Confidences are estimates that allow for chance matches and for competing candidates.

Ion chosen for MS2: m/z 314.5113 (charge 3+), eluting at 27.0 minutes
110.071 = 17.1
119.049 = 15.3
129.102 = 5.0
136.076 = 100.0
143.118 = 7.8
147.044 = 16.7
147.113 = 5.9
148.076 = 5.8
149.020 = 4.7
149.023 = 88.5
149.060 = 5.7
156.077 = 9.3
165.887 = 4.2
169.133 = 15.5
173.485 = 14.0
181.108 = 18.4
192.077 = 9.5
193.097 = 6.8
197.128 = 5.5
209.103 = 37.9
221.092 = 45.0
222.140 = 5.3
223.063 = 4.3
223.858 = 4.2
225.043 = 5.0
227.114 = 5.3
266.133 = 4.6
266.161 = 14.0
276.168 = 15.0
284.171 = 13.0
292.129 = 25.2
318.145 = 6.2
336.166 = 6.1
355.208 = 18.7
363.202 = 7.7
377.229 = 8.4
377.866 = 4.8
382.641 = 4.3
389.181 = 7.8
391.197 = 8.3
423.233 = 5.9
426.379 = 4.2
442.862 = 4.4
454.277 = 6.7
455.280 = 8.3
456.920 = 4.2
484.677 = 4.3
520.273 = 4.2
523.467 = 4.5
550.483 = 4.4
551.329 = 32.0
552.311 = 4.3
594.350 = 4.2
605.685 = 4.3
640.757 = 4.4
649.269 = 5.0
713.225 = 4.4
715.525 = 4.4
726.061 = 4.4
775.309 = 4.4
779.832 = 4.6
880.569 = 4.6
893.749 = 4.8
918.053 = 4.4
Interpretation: YGAVPVAHK (prob. 99%)
Elemental formula: C44H68N12O11; Error: -1.0 ppm; Share of listed intensity explained: 43%; Source protein: Starch synthase catalytic domain-containing protein (CHLRE_04g215150v5, A0A2K3DTR9); Location: 506-514; Organism: Chlamydomonas reinhardtii; Neutral mass: 940.512 Da
Fragment assignments:
110.071  imm(H)
129.102  y1-H2O
136.076  imm(Y)
147.113  y1
193.097  a2
221.092  b2
266.161  y2-H2O
276.168  y5++
284.171  y2
292.129  b3
355.208  y3
363.202  a4
391.197  b4
454.277  y4
551.329  y5

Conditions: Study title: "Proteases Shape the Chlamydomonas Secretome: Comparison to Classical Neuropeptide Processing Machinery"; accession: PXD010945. Material from Chlamydomonas reinhardtii was analysed. Soluble secretome of mating Chlamydomonas reinhardtii gametes (plus and minus mixed) was analysed to find proteases and cleaved extracellular matrix proteins such as pherophorins. Proteins were fractionated by SDS-PAGE gel slices and identified by LC-MS/MS. Runs are replicate secretome preparations without a comparison between conditions. Experimental condition: material: soluble secretome of mating gametes; extract: SDS-PAGE gel slice, tryptic digest. Proteolysis was carried out with trypsin. The instrument in this experiment was Orbitrap Fusion.